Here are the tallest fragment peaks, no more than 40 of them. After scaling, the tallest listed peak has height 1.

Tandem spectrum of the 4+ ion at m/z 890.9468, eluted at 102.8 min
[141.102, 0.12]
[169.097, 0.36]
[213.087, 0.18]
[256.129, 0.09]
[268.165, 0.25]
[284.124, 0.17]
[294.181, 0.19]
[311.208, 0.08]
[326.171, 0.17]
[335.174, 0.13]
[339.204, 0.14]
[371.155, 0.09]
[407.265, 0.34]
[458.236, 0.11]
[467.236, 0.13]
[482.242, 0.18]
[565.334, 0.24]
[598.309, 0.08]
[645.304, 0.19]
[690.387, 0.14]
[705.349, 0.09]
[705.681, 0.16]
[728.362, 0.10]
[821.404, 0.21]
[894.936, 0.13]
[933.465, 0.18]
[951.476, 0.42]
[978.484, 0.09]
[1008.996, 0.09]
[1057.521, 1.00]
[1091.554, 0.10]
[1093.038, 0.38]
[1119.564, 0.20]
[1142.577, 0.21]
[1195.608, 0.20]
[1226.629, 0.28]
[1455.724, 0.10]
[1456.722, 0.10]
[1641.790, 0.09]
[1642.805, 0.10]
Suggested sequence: SAPPVLPADSSSPAVAPDLFWGTYRPHVYFGMK, 90%
Formula: C167H242N40O45S | Calculated monoisotopic mass: 3559.7598 Da | Error: -0.5 ppm | Termini: one end was not made by the enzyme | Order taken from the database: S1-P3, P4-L6, P7-S12, P13-A14, G22-R25, P26-V28, G31-K33
Ion assignments:
[141.102, 0.12] <internal AP-CO>
[169.097, 0.36] <internal AP>
[213.087, 0.18] <internal PD>
[256.129, 0.09] <b3>
[268.165, 0.25] <internal PAV>
[284.124, 0.17] <internal PAD>
[294.181, 0.19] <internal PPV>
[311.208, 0.08] <?>
[326.171, 0.17] <internal PDL>
[335.174, 0.13] <y3>
[339.204, 0.14] <internal PAVA>
[371.155, 0.09] <internal PADS>
[407.265, 0.34] <internal PPVL>
[458.236, 0.11] <?>
[467.236, 0.13] <?>
[482.242, 0.18] <y4>
[565.334, 0.24] <b6>
[598.309, 0.08] <?>
[645.304, 0.19] <y5>
[690.387, 0.14] <?>
[705.349, 0.09] <y17^3>
[705.681, 0.16] <y17^3 13C>
[728.362, 0.10] <y12^2>
[821.404, 0.21] <y13^2>
[894.936, 0.13] <y14^2>
[933.465, 0.18] <?>
[951.476, 0.42] <y15^2>
[978.484, 0.09] <y8>
[1008.996, 0.09] <y16^2>
[1057.521, 1.00] <y17^2>
[1091.554, 0.10] <?>
[1093.038, 0.38] <y18^2>
[1119.564, 0.20] <?>
[1142.577, 0.21] <y19^2>
[1195.608, 0.20] <?>
[1226.629, 0.28] <y21^2>
[1455.724, 0.10] <y12>
[1456.722, 0.10] <y12 13C>
[1641.790, 0.09] <y13>
[1642.805, 0.10] <y13 13C>

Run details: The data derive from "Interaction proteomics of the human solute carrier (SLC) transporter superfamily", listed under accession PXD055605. The biological material was derived from Homo sapiens. Conditions of this sample: strain: HEK 293 Jump In T-REx; material: cells; genotype: overexpression of strep-HA-tagged SLC15A3; treatment: doxycycline induction; dose: 1 µg/mL doxycycline; time: 24 h induction; medium: high-glucose DMEM with 10% FBS; extract: StrepTactin affinity purification. Digestion enzyme: trypsin. The instrument was Q Exactive, and the fragmentation method was HCD.